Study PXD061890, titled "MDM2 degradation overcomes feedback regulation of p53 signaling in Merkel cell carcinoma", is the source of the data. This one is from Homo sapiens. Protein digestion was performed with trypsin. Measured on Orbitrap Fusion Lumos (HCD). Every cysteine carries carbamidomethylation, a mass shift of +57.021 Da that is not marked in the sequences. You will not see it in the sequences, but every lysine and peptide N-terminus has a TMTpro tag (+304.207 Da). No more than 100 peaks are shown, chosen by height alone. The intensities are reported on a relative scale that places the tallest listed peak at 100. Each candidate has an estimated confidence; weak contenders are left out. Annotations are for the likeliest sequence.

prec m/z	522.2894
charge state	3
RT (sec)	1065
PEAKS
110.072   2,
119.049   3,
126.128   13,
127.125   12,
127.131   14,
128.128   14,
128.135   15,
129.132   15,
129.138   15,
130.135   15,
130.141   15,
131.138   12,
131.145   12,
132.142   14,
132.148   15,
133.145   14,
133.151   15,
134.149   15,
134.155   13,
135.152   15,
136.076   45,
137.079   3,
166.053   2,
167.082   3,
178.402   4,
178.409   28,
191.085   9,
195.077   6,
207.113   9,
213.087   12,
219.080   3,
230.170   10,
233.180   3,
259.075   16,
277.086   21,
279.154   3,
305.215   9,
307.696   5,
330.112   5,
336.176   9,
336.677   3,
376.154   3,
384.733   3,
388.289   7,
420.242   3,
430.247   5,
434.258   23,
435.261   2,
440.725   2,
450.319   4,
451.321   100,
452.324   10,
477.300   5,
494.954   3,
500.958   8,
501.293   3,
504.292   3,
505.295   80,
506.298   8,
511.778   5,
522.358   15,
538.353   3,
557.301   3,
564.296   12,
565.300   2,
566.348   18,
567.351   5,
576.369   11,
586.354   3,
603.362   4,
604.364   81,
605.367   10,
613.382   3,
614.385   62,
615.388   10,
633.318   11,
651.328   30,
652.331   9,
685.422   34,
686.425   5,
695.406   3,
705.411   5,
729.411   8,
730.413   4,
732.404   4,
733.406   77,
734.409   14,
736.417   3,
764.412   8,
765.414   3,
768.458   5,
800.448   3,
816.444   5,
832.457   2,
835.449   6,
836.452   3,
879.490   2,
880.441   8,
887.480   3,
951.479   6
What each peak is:
tag reporter 126.128
tag reporter 127.125
tag reporter 127.131
tag reporter 128.128
tag reporter 128.135
tag reporter 129.132
tag reporter 129.138
tag reporter 130.135
tag reporter 130.141
tag reporter 131.138
tag reporter 131.145
tag reporter 132.142
tag reporter 132.148
tag reporter 133.145
tag reporter 133.151
tag reporter 134.149
tag reporter 134.155
tag reporter 135.152
immonium Y 136.076
immonium Y 13C 137.079
int(M(+15.99)A-28) 191.085
int(M(+15.99)A) 219.080
int(EM(+15.99)-18) 259.075
int(EM(+15.99)) 277.086
whole tag 305.215
y2(2+) 307.696
int(VEM(+15.99)) 376.154
b1 434.258
b1 13C 435.261
y1 451.321
y1 13C 452.324
a2 477.300
p-64(3+) 500.958
p-64(3+) 13C 501.293
b2 505.295
b2 13C 506.298
y7-18(2+) 557.301
a3 576.369
b3-18 586.354
b3 604.364
b3 13C 605.367
y2 614.385
y2 13C 615.388
y3 685.422
y3 13C 686.425
a4 705.411
b4 733.406
b4 13C 734.409
y4-64 768.458
b5-64 816.444
y4 832.457
b5 880.441
b6-64 887.480
b6 951.479
Shortlist:
* EAVEM(+15.99)AYK (prob. 0.99)
Modified residues: oxidation on M5 | Elemental formula: C57[13C]14H115N11[15N]4O21S | Error: -0.0 ppm | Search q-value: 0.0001 | Species: Homo sapiens